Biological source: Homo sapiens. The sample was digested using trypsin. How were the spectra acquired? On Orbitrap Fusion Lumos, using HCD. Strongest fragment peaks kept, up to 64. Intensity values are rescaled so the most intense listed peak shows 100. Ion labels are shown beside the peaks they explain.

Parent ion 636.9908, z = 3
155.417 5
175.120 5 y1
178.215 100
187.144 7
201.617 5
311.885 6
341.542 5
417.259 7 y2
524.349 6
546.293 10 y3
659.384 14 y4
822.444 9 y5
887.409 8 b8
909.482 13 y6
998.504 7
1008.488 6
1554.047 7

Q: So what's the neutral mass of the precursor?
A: A neutral mass of 1907.951 Da follows from (m/z − 1.00728) × 3.

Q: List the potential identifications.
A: LPVMMDEALSYLEK[GG]R
Conf.: near certain
Alternative assignments: n/a

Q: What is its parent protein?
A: Dolichyl-phosphate beta-glucosyltransferase (ALG5, Q9Y673), residues 80 to 94.

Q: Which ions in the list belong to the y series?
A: y1, y2, y3, y4, y5 and y6.